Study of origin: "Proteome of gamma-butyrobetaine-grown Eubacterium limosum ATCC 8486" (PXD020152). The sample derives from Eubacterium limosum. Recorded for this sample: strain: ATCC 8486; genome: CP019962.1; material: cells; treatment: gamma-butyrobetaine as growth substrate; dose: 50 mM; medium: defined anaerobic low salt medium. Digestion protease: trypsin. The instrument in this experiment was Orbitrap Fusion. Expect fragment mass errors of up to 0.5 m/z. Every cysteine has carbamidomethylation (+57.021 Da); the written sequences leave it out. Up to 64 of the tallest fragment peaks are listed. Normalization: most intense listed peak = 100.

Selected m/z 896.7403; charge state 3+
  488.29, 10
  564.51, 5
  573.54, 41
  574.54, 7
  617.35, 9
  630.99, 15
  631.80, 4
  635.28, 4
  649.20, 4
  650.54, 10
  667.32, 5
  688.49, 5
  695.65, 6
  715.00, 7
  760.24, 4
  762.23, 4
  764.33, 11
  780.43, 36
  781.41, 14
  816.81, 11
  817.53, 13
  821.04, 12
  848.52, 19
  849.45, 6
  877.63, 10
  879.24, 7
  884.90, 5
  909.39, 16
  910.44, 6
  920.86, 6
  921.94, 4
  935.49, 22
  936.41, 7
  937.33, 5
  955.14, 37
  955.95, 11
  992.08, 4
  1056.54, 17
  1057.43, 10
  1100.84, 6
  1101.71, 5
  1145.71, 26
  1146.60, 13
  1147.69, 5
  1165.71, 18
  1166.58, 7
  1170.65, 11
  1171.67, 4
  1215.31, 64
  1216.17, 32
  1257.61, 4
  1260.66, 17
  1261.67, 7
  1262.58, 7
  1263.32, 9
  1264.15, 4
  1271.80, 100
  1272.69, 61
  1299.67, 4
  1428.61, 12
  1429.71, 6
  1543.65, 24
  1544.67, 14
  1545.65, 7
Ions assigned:
| m/z | ion |
|---|---|
| 1271.80 | b22^2 |
| 1215.31 | b21^2 |
| 573.54 | y10^2 |
| 955.14 | y16^2 |
| 780.43 | b7 |
| 1145.71 | y10 |
| 1543.65 | b13 |
| 935.49 | y8 |
| 848.52 | y7 |
| 1165.71 | b20^2 |
| 1056.54 | b9 |
| 1260.66 | y11 |
| 909.39 | b8 |
| 630.99 | y11^2 |
| 1544.67 | b13 isotope |
| 781.41 | b7 isotope |
| 1146.60 | y10 isotope |
| 821.04 | b14^2 |
| 1428.61 | b12 |
| 1170.65 | b10 |
| 816.81 | y14^2 |
| 650.54 | b11^2 |
| 488.29 | y4 |
| 877.63 | b15^2 |
| 1057.43 | b9 isotope |
| 617.35 | y5 |
| 715.00 | b12^2 |
| 936.41 | y8 isotope |
| 1261.67 | y11 isotope |
| 1429.71 | b12 isotope |
| 910.44 | b8 isotope |
| 695.65 | y12^2 |
| 920.86 | b16^2 |
| 849.45 | y7 isotope |
| 667.32 | b6 |
| 688.49 | y6 |
| 1299.67 | b11 |
| 1171.67 | b10 isotope |
| 992.08 | b17-H2O^2 |
Leading candidate: IAGDM[Oxidation]YIEFNEEDPLSCAEEVIK (confidence 0.99)
Mods: oxidation on M5 | Theoretical neutral mass: 2687.1983 Da | Precursor mass error: +0.3 ppm | Explained intensity: 74% | Bond coverage: 17 of 22 | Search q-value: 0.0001 | Stretches of unproven order: I1-Y6